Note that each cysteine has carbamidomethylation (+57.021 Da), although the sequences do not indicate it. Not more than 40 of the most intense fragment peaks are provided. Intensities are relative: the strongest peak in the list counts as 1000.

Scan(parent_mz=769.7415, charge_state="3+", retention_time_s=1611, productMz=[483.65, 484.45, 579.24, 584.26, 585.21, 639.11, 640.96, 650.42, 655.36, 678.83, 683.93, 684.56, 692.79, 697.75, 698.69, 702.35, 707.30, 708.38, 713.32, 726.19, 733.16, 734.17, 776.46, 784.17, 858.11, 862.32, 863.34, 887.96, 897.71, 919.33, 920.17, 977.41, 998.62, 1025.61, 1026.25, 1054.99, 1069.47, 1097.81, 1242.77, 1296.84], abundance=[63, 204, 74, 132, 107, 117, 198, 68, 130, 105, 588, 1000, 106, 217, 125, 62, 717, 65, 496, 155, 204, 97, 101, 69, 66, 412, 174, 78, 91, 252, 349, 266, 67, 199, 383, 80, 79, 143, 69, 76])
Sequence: LGSPDDGNSALLSLPGYR[+10.0083]PTTR[+10.0083]
Assignment confidence: 99%
Monoisotopic mass: 2306.1770 Da
Intensity explained: 45%
Bond coverage: 12 of 21
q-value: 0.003
Protein: Nuclear mitotic apparatus protein 1 (Numa1, E9Q7G0)
Protein positions: 1842-1863
Protein's organism: Mus musculus
Assigned peaks:
- y5, 650.42
- y10++, 584.26
- y11++, 640.96
- y12++, 697.75
- y13++, 733.16
- y14++, 776.46
- y16++, 862.32
- y17++, 919.33
- y18++, 977.41
- y19++, 1025.61
- y19+++, 683.93
- y20++, 1069.47
- y20+++, 713.32
- y21++, 1097.81
- y4 or y8++, 484.45

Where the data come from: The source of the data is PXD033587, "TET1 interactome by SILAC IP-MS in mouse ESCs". organism=Mus musculus. The study asks whether TET1 has catalytic activity-independent functions at bivalent genes in mouse embryonic stem cells by mapping its protein interactome. FLAG-tagged TET1 immunoprecipitates were compared with empty-vector immunoprecipitates by SILAC, in two label-swapped biological replicates. Conditions of this sample: material: embryonic stem cells; silac mix: empty vector IP (light) vs Tet1 FLAG IP (heavy). Peptides were produced with trypsin as the protease. Fragmentation by CID; spectra measured on LTQ Orbitrap Velos. Fragment m/z values are accurate only to about 0.5.